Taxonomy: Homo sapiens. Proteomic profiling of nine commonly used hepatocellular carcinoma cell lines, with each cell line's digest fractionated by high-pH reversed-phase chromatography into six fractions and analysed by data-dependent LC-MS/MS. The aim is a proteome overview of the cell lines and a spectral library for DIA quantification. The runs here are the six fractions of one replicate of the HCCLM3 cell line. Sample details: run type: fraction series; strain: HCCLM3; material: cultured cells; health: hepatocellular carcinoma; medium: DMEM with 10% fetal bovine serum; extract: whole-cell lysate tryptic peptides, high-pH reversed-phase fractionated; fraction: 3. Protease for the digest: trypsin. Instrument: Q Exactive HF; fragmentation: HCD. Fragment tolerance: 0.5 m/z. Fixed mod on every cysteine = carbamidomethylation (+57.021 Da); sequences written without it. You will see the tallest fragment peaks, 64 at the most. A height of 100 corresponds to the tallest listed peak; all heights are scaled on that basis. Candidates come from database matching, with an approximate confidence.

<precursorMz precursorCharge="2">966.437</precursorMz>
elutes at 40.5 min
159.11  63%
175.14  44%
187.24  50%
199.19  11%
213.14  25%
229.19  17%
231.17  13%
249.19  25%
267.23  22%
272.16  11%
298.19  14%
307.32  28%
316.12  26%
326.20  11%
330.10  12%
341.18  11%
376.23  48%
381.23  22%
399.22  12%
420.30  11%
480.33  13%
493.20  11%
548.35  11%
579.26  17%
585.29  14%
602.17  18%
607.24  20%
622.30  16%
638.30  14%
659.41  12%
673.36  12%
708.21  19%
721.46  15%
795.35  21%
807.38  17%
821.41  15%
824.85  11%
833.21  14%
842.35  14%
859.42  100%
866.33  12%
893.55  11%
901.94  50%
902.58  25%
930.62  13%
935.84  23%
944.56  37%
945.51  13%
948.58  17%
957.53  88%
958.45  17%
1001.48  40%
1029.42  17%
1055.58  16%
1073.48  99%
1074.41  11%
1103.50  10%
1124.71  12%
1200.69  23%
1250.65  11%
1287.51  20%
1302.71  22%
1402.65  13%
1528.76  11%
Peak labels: 159.11 -> imm W, 187.24 -> b2, 298.19 -> b3-H2O, 307.32 -> y2, 316.12 -> b3, 399.22 -> b4-H2O, 493.20 -> y3, 622.30 -> y4, 721.46 -> y5, 930.62 -> b9, 957.53 -> p-H2O++, 1103.50 -> y9, 1200.69 -> y10, 1287.51 -> y11, 1402.65 -> y12
Proposed peptides: {"SVETLDSPTGSHVEWCK": 0.99}
Calculated mass: 1930.8731 Da
Explained intensity: 27%
Backbone bonds with an ion: 11 of 16
From protein: Phosphatidylinositol-3-phosphate phosphatase MTMR1 (MTMR1, Q13613)
Residues whose order the peaks leave open: S1-V2, T4-L5, G10-H12, C16-K17